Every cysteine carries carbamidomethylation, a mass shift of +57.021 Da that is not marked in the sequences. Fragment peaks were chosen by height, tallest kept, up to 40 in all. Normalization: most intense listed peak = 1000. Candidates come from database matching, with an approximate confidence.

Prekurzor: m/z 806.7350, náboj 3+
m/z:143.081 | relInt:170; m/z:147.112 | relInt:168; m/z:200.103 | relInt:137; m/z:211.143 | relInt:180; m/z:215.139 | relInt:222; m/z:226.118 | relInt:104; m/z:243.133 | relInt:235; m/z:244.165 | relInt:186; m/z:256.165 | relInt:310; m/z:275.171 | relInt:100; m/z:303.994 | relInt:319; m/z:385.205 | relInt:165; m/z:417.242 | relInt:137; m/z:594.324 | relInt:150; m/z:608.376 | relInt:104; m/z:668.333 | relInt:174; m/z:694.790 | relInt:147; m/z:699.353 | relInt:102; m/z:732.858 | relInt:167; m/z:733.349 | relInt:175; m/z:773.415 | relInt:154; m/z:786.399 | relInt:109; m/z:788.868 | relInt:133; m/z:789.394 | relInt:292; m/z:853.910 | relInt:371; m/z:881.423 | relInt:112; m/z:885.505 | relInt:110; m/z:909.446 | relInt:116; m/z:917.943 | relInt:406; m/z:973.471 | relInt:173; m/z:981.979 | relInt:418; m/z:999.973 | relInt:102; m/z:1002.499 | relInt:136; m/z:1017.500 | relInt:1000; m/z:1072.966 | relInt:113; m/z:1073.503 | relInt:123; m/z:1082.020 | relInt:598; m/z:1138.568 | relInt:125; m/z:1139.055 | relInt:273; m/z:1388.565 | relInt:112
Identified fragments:
y_1: 147.112
y_2: 275.171
y_4: 417.242
y_7: 773.415
y_11^2: 668.333
y_12^2: 732.858
y_13^2: 789.394
y_14^2: 853.910
y_15^2: 917.943
y_16^2: 981.979
y_17^2: 1017.500
y_18^2: 1082.020
y_19^2: 1138.568
b_2: 143.081
b_3: 256.165
b_4: 385.205
y_15-17^2: 909.446
y_16-17^2: 973.471
y_18-17^2: 1073.503
int(AQ): 200.103
int(LE-28): 215.139
int(LE): 243.133
Top hit: AALEAQQELEDRYQEVQAAQK (prob. 99%)
PTMs: none; Theoretical neutral mass: 2417.1823 Da; Precursor error: +0.4 ppm; Backbone bonds with an ion: 13 of 20; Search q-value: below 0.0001; Protein: Laminin subunit gamma 3 (LAMC3, F1N0T1); Protein positions: 1207-1227

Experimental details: Species sampled: Bos taurus. The sample: material: testes parenchyma. Enzyme: trypsin. The peptide ions were fragmented by HCD; the mass spectrometer was Q Exactive.